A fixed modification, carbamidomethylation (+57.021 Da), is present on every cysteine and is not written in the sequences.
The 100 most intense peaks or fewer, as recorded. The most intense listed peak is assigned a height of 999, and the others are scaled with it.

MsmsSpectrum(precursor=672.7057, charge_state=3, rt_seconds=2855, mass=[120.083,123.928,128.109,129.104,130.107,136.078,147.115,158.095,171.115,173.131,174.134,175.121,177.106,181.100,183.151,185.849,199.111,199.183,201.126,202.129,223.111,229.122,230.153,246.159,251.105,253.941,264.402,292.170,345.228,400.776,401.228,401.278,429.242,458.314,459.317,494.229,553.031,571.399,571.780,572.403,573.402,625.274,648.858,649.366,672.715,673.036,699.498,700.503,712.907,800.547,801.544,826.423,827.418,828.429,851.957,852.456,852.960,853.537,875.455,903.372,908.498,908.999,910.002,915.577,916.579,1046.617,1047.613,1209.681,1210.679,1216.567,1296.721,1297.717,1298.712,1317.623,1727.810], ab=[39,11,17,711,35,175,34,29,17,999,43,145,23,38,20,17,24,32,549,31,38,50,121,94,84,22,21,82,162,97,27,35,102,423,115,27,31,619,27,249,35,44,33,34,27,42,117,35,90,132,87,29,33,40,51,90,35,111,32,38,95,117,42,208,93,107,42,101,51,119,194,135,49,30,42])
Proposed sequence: SLIDYKSYMDTKLLVAR
Reliability: 0.99
PTMs: none | Chemical formula: C91H150N22O27S | Calculated mass: 2015.0761 Da | Precursor error: +9.5 ppm | Organism: Homo sapiens | Observed mass: 2015.095 Da
Peak annotations: 136.078 = imm(Y), 158.095 = y1-17, 171.115 = VA internal, 173.131 = a2, 174.134 = a2 iso1, 175.121 = y1, 201.126 = b2, 202.129 = b2 iso1, 223.111 = SY-28 internal, 229.122 = ID internal, 230.153 = TK internal, 246.159 = y2, 251.105 = SY internal, 292.170 = YK internal, 345.228 = y3, 400.776 = y7^2, 401.278 = y7^2 iso1, 429.242 = b4, 458.314 = y4, 459.317 = y4 iso1, 494.229 = DYKS internal, 571.399 = y5, 572.403 = y5 iso1, 573.402 = y5 iso2, 648.858 = y11^2, 699.498 = y6, 700.503 = y6 iso1, 712.907 = y12^2, 800.547 = y7, 801.544 = y7 iso1, 851.957 = y14^2, 852.456 = y14^2 iso1, 852.960 = y14^2 iso2, 908.498 = y15^2, 908.999 = y15^2 iso1, 915.577 = y8, 916.579 = y8 iso1, 1046.617 = y9, 1047.613 = y9 iso1, 1209.681 = y10, 1210.679 = y10 iso1, 1216.567 = b10, 1296.721 = y11, 1297.717 = y11 iso1, 1298.712 = y11 iso2, 1317.623 = b11

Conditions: The sample comes from Homo sapiens. Protein digestion was performed with trypsin. The experiment used HCD for fragmentation.